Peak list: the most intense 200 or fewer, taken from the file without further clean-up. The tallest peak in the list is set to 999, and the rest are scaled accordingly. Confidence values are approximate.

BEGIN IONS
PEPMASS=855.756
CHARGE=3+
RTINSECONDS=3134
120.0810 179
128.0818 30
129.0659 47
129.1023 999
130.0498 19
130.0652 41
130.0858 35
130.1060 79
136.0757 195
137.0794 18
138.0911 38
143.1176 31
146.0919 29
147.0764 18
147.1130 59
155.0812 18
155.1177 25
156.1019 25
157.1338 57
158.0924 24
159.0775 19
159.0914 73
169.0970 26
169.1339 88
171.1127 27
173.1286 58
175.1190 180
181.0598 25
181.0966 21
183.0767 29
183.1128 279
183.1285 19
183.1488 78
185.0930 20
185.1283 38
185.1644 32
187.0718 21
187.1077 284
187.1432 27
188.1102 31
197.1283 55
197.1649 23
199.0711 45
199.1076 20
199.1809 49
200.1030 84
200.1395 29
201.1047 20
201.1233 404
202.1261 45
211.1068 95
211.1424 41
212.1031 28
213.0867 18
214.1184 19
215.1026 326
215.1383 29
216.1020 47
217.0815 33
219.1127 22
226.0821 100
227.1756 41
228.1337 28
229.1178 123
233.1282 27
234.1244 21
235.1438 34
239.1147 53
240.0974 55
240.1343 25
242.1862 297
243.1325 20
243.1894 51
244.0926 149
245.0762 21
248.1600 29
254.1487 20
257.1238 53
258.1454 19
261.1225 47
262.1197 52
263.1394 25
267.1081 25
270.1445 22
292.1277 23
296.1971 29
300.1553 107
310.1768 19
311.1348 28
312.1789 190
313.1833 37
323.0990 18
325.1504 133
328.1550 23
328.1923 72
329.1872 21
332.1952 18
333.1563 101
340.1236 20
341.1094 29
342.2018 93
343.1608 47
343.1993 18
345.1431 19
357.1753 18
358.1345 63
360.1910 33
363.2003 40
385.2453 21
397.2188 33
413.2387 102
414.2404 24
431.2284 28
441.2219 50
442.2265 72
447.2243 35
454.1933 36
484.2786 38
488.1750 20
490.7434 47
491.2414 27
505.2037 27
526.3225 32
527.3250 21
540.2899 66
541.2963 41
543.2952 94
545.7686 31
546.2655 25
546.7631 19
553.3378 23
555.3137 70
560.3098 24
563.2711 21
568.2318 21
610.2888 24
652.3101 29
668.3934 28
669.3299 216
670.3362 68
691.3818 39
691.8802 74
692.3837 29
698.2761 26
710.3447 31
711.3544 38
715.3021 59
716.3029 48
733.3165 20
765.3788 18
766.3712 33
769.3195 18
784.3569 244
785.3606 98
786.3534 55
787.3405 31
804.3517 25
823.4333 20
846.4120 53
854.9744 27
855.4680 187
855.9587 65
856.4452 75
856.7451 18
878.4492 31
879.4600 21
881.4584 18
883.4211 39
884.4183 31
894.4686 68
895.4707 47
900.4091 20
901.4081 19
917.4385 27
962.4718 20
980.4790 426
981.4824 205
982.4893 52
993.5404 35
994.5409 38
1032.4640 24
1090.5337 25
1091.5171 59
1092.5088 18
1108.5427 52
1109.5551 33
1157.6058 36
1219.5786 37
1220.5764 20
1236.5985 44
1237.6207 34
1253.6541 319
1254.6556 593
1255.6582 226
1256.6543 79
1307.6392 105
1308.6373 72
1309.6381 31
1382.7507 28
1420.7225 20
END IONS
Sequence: EVNENFAIDLIAQQPVN[+0.9840]EVEHR
ID confidence: almost certain
PTMs: deamidation on N17 | Monoisotopic mass: 2564.2507 Da | Matched intensity: 36% | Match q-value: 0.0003 | Taxon: Mus musculus | Stretches of unproven order: E1-V2, E4-F6
Marked peaks: y8 = 980.48 | a2 = 201.12 | y6 = 784.36 | y5 = 669.33 | y8 isotope = 981.48 | y2 = 312.18 | y1 = 175.12 | immonium F = 120.08 | b3-18 = 325.15 | b2 = 229.12 | internal-AID = 300.16 | y11 = 1307.64 | internal-AIDL = 413.24 | internal-NFA = 333.16 | y6 isotope = 785.36 | b2-18 = 211.11 | internal-IDL = 342.20 | y11 isotope = 1308.64 | y5 isotope = 670.34 | y4 = 540.29 | internal-NEN = 358.13 | b6-18 = 715.30 | y9-17 = 1091.52 | b7-18 = 786.35 | y8 2nd isotope = 982.49 | y9 = 1108.54 | y3 = 441.22 | b6-18 isotope = 716.30 | b3 = 343.16 | y8^2 = 490.74 | a2 isotope = 202.13 | y10 = 1236.60 | y4 isotope = 541.30 | y7 = 883.42 | y10-17 = 1219.58 | y2 isotope = 313.18 | b4-18 = 454.19 | internal-FAID = 447.22 | y9 isotope = 1109.56 | y9-18^2 = 545.77 | y7 isotope = 884.42 | y11 2nd isotope = 1309.64 | y5-17 = 652.31 | internal-NENF = 505.20 | y8^2 isotope = 491.24 | b8 = 917.44 | b7 = 804.35 | y9-18 = 1090.53 | y9-18^2 isotope = 546.27 | y10-17^2 = 610.29 | b9 = 1032.46 | y1-17 = 158.09 | internal-AIDL isotope = 414.24 | b5-18 = 568.23 | y10-17 isotope = 1220.58 | b8-17 = 900.41 | y12 = 1420.72 | y8-18 = 962.47 | internal-NEN-18 = 340.12 | b6 = 733.32 | b8-17 isotope = 901.41 | y9-18^2 2nd isotope = 546.76 | internal-FAI = 332.20 | y15^2 = 881.46

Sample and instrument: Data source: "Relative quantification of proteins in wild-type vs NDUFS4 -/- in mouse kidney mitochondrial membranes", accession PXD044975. Source organism: Mus musculus. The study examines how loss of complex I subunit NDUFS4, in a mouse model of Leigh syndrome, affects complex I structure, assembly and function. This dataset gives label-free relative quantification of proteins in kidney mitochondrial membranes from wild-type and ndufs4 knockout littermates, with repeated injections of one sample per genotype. For digestion, trypsin was used. Precursors were fragmented using HCD; instrument: Q Exactive HF.